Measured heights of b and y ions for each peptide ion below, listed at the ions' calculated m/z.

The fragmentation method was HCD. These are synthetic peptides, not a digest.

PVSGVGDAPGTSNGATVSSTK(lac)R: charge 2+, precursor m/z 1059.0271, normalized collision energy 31
175.12 11 y1
197.13 17 b2
284.16 10 b3
341.18 30 b4
375.24 1 y2
440.25 12 b5
476.28 2 y3
497.27 17 b6
563.31 6 y4
612.30 23 b7
650.35 20 y5
669.34 6 y13++
683.34 39 b8
717.86 42 y14++
749.42 6 y6
753.38 6 y15++
837.41 1 b10
839.41 9 y17++
850.46 14 y7
921.50 5 y8
960.97 12 y20++
978.52 10 y9
1010.50 2 y21++
1025.49 4 b12
1092.56 6 y10
1179.60 21 y11
1196.55 1 b14
1280.64 4 y12
1337.67 5 y13
1434.72 100 y14
1505.76 18 y15
1620.78 2 y16
1677.80 26 y17
1776.87 4 y18
1920.93 3 y20

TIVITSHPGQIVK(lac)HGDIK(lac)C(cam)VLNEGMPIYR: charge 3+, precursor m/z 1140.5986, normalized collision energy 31
175.12 63 y1
215.14 69 b2
314.21 100 b3
340.18 9 y5++
427.29 12 b4
451.27 6 y3
490.24 4 y8++
528.34 11 b5
548.32 46 y4
574.33 4 b11++
596.31 8 y10++
615.37 2 b6
679.36 16 y5
736.38 3 y6
752.43 2 b7
776.39 5 y12++
820.96 7 b15++
865.42 25 y7
878.47 23 b16++
906.50 1 b9
979.47 34 y8
987.48 9 y16++
1137.07 15 y18++
1191.62 22 y10
1246.72 14 b12
1286.16 6 y21++
1446.83 2 b13
1485.26 7 b26++
1603.33 4 y27++

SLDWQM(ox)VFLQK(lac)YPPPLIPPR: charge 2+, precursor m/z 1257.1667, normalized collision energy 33
175.12 20 y1
201.12 3 b2
272.17 3 y2
316.15 7 b3
369.22 95 y3
482.31 7 y4
502.23 3 b4
595.39 2 y5
630.29 3 b5
692.45 5 y6
777.32 5 b6
789.50 14 y7
876.39 5 b7
886.55 100 y8
1023.46 4 b8
1049.61 27 y9
1136.54 2 b9
1249.73 17 y10
1264.60 1 b10
1377.79 15 y11
1464.72 2 b11
1490.87 11 y12
1637.94 11 y13
1737.01 2 y14

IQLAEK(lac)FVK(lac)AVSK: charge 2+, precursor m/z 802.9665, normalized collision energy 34
147.11 65 y1
234.14 25 y2
242.15 100 b2
355.23 27 b3
404.25 11 y4
604.37 23 y5
850.50 26 y7
1050.62 22 y8
1250.70 21 y10
1363.78 20 y11

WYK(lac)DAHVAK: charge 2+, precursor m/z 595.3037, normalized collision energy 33
147.11 26 y1
218.15 32 y2
317.22 20 y3
350.15 10 b2
420.73 6 y7++
437.20 6 b6++
454.28 20 y4
502.26 16 y8++
525.31 30 y5
550.27 11 b3
640.34 46 y6
665.29 2 b4
736.33 3 b5
840.46 100 y7
873.39 12 b6
972.46 6 b7
1003.52 71 y8
1043.49 5 b8

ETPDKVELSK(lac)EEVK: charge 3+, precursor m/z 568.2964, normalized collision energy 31
147.11 95 y1
231.10 40 b2
246.18 42 y2
286.14 7 b5++
352.69 6 y5++
375.22 40 y3
396.21 16 y6++
400.20 8 b7++
452.75 9 y7++
504.27 64 y4
517.27 4 y8++
571.27 13 b5
600.31 2 b10++
630.86 25 y10++
688.37 24 y11++
704.38 22 y5
729.35 1 b12++
736.90 93 y12++
791.41 100 y6
799.38 5 b7
904.50 43 y7
912.47 2 b8
999.50 5 b9
1033.54 30 y8
1132.61 25 y9
1260.70 6 y10
1375.73 3 y11